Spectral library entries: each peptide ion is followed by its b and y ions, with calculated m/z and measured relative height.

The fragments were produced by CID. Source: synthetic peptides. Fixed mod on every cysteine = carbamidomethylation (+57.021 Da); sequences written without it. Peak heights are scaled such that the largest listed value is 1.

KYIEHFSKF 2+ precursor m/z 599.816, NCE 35
292.166, 0.02 = b2
294.181, 0.07 = y2
381.213, 0.08 = y3
405.250, 0.06 = b3
453.229, 0.15 = b7(2+)
454.237, 0.03 = y7(2+)
517.277, 1.00 = b8(2+)
528.282, 0.06 = y4
534.292, 0.07 = b4
535.769, 0.17 = y8(2+)
665.341, 0.10 = y5
671.351, 0.08 = b5
794.383, 0.06 = y6
818.420, 0.08 = b6
905.452, 0.17 = b7
907.467, 0.10 = y7
1033.547, 0.02 = b8
1070.531, 0.16 = y8

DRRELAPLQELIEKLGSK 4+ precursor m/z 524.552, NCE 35
147.113, 0.01 = y1
186.431, 0.01 = b4(3+)
202.629, 0.01 = y4(2+)
224.126, 0.01 = b5(3+)
234.145, 0.01 = y2
258.829, 0.01 = y7(3+)
266.676, 0.01 = y5(2+)
272.135, 0.01 = b2
279.143, 0.02 = b4(2+)
280.156, 0.01 = b7(3+)
291.166, 0.03 = y3
296.524, 0.01 = y8(3+)
317.851, 0.01 = b8(3+)
331.198, 0.01 = y6(2+)
335.685, 0.01 = b5(2+)
339.538, 0.01 = y9(3+)
371.204, 0.13 = b6(2+)
382.224, 0.01 = y10(3+)
387.740, 0.10 = y7(2+)
403.551, 0.03 = b10(3+)
404.250, 0.13 = y4
419.730, 0.03 = b7(2+)
419.919, 0.03 = y11(3+)
428.236, 0.01 = b3
444.282, 0.11 = y8(2+)
452.270, 0.02 = y12(3+)
475.949, 0.01 = y13(3+)
478.940, 0.01 = b12(3+)
508.803, 0.02 = y9(2+)
513.643, 0.01 = y14(3+)
532.345, 0.08 = y5
540.301, 0.22 = b9(2+)
556.657, 0.01 = y15(3+)
557.279, 0.01 = b4
564.653, 0.01 = b14(3+)
572.832, 0.01 = y10(2+)
602.348, 0.03 = b15(3+)
604.823, 0.87 = b10(2+)
608.691, 0.01 = y16(3+)
621.355, 0.03 = b16(3+)
629.374, 0.01 = y11(2+)
660.725, 0.01 = y17(3+)
661.365, 1.00 = b11(2+)
661.388, 1.00 = y6
670.363, 0.01 = b5
677.901, 0.06 = y12(2+)
713.419, 0.01 = y13(2+)
717.907, 0.17 = b12(2+)
741.400, 0.01 = b6
769.961, 0.02 = y14(2+)
774.472, 0.34 = y7
782.428, 0.17 = b13(2+)
834.483, 0.01 = y15(2+)
838.453, 0.01 = b7
846.476, 0.03 = b14(2+)
887.556, 0.05 = y8
912.533, 0.01 = y16(2+)
931.528, 0.01 = b16(2+)
951.537, 0.01 = b8
990.584, 0.01 = y17(2+)
1016.599, 0.03 = y9
1079.596, 0.01 = b9
1144.657, 0.01 = y10
1208.638, 0.01 = b10
1257.741, 0.01 = y11
1434.806, 0.01 = b12

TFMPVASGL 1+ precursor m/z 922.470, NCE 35
347.193, 0.03 = y4
380.164, 0.03 = b3
446.261, 0.01 = y5
477.217, 0.03 = b4
543.314, 1.00 = y6
576.285, 0.14 = b5
647.322, 0.38 = b6
674.354, 0.40 = y7
734.354, 0.31 = b7
791.376, 0.27 = b8
821.423, 0.01 = y8

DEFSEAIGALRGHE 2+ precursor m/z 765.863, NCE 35
245.077, 0.06 = b2
285.119, 0.02 = y2
342.141, 0.06 = y3
370.196, 0.01 = y7(2+)
392.145, 0.06 = b3
426.738, 0.01 = y8(2+)
462.257, 0.02 = y9(2+)
479.177, 0.04 = b4
498.242, 0.12 = y4
526.778, 0.02 = y10(2+)
570.294, 0.12 = y11(2+)
595.296, 0.02 = b11(2+)
608.220, 0.03 = b5
611.326, 0.17 = y5
643.828, 0.25 = y12(2+)
679.257, 0.20 = b6
682.363, 0.21 = y6
692.336, 0.37 = b13(2+)
708.349, 0.24 = y13(2+)
739.385, 1.00 = y7
792.341, 0.06 = b7
849.362, 0.03 = b8
852.469, 0.37 = y8
920.400, 0.07 = b9
923.506, 0.33 = y9
1033.484, 0.02 = b10
1052.548, 0.10 = y10
1139.580, 0.11 = y11
1189.585, 0.13 = b11
1246.606, 0.05 = b12
1286.649, 0.03 = y12
1383.665, 0.01 = b13
1415.691, 0.01 = y13

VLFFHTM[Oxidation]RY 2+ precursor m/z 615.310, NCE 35
182.081, 0.17 = y1
213.160, 0.09 = b2
293.636, 0.02 = y4(2+)
338.182, 0.04 = y2
360.228, 0.17 = b3
362.166, 0.14 = y5(2+)
373.205, 0.01 = b6(2+)
435.700, 0.15 = y6(2+)
446.723, 0.16 = b7(2+)
485.218, 0.08 = y3
507.297, 0.04 = b4
509.234, 1.00 = y7(2+)
524.773, 0.28 = b8(2+)
565.776, 0.25 = y8(2+)
586.265, 0.31 = y4
644.355, 0.14 = b5
723.324, 0.40 = y5
745.403, 0.05 = b6
870.393, 0.35 = y6
892.439, 0.04 = b7
1017.461, 0.23 = y7
1048.540, 0.03 = b8
1130.545, 0.01 = y8

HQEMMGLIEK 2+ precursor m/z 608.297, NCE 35
266.125, 0.24 = b2
276.155, 0.10 = y2
329.128, 0.01 = b5(2+)
357.639, 0.01 = b6(2+)
389.239, 0.13 = y3
395.167, 0.05 = b3
411.217, 0.01 = y7(2+)
414.181, 0.02 = b7(2+)
470.723, 0.01 = b8(2+)
475.738, 0.01 = y8(2+)
502.324, 0.04 = y4
526.208, 0.05 = b4
535.244, 0.01 = b9(2+)
539.767, 0.11 = y9(2+)
559.345, 0.20 = y5
657.248, 0.07 = b5
690.385, 0.12 = y6
714.270, 0.08 = b6
821.426, 0.26 = y7
827.354, 0.31 = b7
940.438, 0.34 = b8
950.469, 1.00 = y8
1069.480, 0.27 = b9
1078.527, 0.54 = y9